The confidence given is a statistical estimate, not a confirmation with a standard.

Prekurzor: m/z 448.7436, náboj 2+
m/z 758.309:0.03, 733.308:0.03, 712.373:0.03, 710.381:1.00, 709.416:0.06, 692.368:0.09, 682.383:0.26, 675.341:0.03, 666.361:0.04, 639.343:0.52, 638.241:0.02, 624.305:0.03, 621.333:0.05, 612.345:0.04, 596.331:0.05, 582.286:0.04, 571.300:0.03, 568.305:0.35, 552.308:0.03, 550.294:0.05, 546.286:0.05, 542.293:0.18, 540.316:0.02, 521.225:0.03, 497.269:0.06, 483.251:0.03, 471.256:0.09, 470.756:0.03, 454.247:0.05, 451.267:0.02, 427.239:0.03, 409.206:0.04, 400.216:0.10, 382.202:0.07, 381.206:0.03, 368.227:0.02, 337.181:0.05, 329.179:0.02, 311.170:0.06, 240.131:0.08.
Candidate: KEAAPAAAPA
Confidence: 75%
Not ruled out: KAEAPAAAPA (15%)
Neutral mass: 895.473 Da
Annotation (best match): b8 710.381, b7 639.343, b6 568.305, a8 682.383, b4 400.216, b8-18 692.368, b2-18 240.131, b4-18 382.202, b5 497.269, b3-18 311.170, b6-18 550.294, b7-18 621.333, b3 329.179

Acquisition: Proteolytic enzyme: trypsin. The data come from timsTOF Pro.